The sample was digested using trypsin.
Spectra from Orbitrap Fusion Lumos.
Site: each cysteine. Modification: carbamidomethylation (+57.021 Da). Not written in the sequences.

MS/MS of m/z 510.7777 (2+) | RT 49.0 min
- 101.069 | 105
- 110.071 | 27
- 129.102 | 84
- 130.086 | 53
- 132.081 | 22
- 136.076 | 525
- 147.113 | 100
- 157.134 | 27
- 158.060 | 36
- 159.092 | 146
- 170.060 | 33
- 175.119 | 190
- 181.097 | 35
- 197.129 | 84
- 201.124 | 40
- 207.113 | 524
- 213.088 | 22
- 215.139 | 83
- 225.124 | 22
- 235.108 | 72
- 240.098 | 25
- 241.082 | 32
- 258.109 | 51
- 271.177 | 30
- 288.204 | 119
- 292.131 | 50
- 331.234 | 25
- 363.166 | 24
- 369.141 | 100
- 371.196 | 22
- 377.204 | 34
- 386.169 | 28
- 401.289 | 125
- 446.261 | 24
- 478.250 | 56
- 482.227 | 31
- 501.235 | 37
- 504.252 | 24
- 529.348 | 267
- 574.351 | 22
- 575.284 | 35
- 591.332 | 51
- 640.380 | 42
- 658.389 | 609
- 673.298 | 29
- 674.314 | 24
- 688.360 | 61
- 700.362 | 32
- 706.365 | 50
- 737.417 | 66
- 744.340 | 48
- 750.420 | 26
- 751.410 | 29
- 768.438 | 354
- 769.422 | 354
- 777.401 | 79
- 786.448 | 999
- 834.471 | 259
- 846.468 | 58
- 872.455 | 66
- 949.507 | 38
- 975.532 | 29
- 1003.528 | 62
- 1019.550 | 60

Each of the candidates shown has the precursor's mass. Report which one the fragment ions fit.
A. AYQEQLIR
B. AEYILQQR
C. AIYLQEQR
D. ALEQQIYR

A (AYQEQLIR).

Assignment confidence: 99%
Assigned peaks:
immonium Y 136.08
y1+ 175.12
a2+ 207.11
b2+ 235.11
internal QE-H2O 240.10
internal QE 258.11
y2-NH3+ 271.18
y2+ 288.20
internal YQ 292.13
b3+ 363.17
internal QEQ 386.17
y3+ 401.29
y4+ 529.35
y5-H2O+ 640.38
y5+ 658.39
y6-H2O+ 768.44
y6-NH3+ 769.42
y6+ 786.45
y7+ 949.51